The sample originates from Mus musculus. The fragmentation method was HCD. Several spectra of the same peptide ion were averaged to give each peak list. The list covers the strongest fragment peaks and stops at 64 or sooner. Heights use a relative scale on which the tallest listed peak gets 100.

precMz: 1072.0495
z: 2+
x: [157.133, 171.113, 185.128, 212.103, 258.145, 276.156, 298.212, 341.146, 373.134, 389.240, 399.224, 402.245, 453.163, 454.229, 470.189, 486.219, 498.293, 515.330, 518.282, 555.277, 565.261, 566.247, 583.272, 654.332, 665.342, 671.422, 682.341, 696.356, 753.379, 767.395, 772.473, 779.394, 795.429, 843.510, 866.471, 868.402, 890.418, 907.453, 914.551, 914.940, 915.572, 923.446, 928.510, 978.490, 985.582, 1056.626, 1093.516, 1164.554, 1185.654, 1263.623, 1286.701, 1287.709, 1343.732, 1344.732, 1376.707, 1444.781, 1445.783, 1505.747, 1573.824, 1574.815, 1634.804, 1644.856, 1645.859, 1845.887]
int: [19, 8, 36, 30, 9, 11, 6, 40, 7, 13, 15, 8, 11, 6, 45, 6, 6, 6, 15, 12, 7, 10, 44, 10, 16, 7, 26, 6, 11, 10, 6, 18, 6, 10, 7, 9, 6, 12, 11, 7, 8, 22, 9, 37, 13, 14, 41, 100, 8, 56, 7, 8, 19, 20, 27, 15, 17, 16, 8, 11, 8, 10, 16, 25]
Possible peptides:
1. AILPNEELVADAQNFEIEK | confident
Bond coverage: 14 of 18
Taxon: Mus musculus
Ions assigned: 276.156 is y2, 389.240 is y3, 518.282 is y4, 779.394 is y6, 907.453 is y7, 978.490 is y8, 1093.516 is y9, 1164.554 is y10, 1263.623 is y11, 1376.707 is y12, 1505.747 is y13, 753.379 is y13²⁺, 1634.804 is y14, 1845.887 is y16, 923.446 is y16²⁺, 185.128 is b2, 298.212 is b3, 767.395 is b7, 258.145 is y2-H2O, 890.418 is y7-NH3, 914.940 is y16-NH3²⁺, 157.133 is a2, 171.113 is internal-VA, 212.103 is internal-PN, 341.146 is internal-PNE, 373.134 is internal-NEE, 399.224 is internal-LVAD, 454.229 is internal-LPNE, 470.189 is internal-PNEE, 486.219 is internal-NEEL, 583.272 is internal-PNEEL, 682.341 is internal-PNEELV